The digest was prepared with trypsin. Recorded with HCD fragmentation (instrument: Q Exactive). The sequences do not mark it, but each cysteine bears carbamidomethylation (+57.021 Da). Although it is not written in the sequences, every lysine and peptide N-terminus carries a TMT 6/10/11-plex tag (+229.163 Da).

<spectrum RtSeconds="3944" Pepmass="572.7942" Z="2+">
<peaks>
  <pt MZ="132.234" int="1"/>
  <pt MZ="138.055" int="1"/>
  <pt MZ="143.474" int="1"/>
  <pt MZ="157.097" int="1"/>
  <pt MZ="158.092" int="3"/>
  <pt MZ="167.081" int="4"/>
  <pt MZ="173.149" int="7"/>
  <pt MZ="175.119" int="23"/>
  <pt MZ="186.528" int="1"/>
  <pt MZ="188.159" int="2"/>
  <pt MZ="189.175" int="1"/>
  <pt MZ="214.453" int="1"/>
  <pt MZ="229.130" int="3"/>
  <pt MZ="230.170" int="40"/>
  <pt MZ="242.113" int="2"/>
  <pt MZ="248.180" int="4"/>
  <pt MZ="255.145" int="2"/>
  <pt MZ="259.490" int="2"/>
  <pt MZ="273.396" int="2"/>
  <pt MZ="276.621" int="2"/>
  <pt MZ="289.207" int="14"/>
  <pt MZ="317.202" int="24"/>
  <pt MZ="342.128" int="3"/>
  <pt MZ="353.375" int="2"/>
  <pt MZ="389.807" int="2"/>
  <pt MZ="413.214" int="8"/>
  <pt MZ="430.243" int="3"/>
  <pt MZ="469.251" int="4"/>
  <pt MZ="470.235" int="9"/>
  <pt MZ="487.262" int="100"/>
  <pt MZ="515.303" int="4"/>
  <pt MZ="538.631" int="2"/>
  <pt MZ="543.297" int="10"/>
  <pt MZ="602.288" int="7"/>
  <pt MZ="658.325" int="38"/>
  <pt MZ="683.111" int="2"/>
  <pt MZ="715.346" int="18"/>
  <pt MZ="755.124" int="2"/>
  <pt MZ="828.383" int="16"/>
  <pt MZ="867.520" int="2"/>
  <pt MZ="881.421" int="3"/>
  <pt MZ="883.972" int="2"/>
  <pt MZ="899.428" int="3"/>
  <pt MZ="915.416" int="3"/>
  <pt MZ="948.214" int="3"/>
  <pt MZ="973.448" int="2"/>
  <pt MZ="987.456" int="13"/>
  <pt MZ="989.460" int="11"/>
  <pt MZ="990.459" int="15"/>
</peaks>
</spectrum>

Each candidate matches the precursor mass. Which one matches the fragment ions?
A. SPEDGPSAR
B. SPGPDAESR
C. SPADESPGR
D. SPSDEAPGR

A, peptide SPEDGPSAR.

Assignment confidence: 0.99
Annotation: {"158.09": "y1-NH3", "175.12": "y1", "229.13": "y2-NH3", "230.17": "tag ion", "242.11": "int GPS", "289.21": "a1", "317.20": "b1", "342.13": "int PED", "413.21": "y4-NH3", "430.24": "y4", "469.25": "y5-H2O", "470.24": "y5-NH3", "487.26": "y5", "515.30": "a3", "543.30": "b3", "602.29": "y6", "658.33": "b4", "715.35": "b5", "828.38": "y8", "881.42": "b7-H2O", "899.43": "b7"}